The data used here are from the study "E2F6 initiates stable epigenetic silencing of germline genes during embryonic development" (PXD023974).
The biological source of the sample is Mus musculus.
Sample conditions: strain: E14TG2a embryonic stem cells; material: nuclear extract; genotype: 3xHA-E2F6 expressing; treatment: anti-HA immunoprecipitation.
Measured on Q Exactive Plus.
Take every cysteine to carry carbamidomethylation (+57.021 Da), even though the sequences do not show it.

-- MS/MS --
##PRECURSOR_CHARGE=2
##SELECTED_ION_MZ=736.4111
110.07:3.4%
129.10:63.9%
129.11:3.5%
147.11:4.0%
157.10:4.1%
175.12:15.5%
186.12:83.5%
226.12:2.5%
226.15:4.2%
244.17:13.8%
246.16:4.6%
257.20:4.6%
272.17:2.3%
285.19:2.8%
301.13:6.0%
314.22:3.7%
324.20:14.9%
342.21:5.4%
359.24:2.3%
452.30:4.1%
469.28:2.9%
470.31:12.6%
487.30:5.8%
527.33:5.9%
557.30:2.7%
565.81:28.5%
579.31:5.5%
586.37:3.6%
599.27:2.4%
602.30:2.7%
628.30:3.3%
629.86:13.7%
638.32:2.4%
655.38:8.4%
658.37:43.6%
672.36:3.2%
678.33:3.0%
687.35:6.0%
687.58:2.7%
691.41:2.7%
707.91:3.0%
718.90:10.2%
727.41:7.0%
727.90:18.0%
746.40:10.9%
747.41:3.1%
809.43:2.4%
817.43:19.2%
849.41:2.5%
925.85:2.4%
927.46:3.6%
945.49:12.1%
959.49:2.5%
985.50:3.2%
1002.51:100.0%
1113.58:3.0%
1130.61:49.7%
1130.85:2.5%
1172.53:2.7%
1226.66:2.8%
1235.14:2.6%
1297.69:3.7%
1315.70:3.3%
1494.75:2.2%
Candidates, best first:
* GVGKKGQACVQLAR - high
Formula: C61H110N22O18S
Monoisotopic mass: 1470.8089 Da
Error: -0.9 ppm
Intensity explained: 84%
From protein: 28S rRNA (uridine-N(3))-methyltransferase (Spout1, Q3UHX9)
Position in protein: 132-145
Observed mass: 1470.808 Da
Annotated peaks:
a2: 129.10
imm(R): 129.11
b2: 157.10
y1: 175.12
a3: 186.12
y2: 246.16
internal KK: 257.20
internal VGK: 285.19
a4: 314.22
b4-H2O: 324.20
b4: 342.21
y3: 359.24
b5-H2O: 452.30
b5: 470.31
y4: 487.30
b6: 527.33
b11++: 557.30
y10++: 565.81
y5: 586.37
y11++: 629.86
b7: 655.38
y12++: 658.37
y13++: 707.91
precursor-H2O++: 727.41
precursor-NH3++: 727.90
y6: 746.40
y6 isotope: 747.41
y7: 817.43
y8: 945.49
b10: 985.50
y9: 1002.51
b11: 1113.58
y10: 1130.61
b12: 1226.66
b13: 1297.69
y12: 1315.70